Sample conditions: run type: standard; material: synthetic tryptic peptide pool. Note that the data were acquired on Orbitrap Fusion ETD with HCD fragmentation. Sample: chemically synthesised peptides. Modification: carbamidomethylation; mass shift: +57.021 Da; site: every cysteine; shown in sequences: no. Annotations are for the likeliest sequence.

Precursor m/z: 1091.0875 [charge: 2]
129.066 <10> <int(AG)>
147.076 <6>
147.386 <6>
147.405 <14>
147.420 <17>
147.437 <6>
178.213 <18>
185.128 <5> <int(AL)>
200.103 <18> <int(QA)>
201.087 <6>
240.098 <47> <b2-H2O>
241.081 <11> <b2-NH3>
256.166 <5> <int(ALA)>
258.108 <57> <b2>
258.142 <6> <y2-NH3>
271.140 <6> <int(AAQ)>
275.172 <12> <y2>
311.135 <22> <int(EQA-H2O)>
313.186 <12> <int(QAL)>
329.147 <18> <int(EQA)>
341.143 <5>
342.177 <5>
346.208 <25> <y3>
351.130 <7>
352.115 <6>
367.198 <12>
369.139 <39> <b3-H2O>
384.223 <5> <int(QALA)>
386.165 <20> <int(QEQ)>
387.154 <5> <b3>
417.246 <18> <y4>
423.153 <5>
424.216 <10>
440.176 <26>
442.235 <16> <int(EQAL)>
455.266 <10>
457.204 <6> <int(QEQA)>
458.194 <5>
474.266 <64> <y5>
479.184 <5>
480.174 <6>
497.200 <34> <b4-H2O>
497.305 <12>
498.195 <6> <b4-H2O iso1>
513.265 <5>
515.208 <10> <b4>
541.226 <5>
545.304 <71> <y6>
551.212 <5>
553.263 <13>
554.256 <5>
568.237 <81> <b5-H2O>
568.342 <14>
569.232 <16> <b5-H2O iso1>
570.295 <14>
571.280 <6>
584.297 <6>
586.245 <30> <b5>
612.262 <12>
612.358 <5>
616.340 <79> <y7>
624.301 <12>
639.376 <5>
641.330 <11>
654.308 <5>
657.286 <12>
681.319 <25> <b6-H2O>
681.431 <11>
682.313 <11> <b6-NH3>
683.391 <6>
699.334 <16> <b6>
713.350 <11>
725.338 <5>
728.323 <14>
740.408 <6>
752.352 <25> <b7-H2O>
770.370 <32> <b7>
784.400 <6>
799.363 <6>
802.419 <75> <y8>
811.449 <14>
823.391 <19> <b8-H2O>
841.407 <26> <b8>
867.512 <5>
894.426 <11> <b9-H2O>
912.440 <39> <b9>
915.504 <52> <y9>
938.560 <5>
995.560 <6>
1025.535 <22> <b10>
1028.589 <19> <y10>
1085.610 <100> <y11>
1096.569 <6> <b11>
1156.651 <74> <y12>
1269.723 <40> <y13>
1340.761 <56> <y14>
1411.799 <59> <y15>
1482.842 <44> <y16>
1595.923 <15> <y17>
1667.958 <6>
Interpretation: EQEQALAAALAGILWAAGAAQK, 99%
PTMs: none | Formula: C97H157N27O30 | Precursor error: +0.7 ppm | Cleavages seen: 19 of 21 | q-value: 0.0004 | Measured neutral mass: 2180.160 Da | Stretches of unproven order: E1-Q2, Q21-K22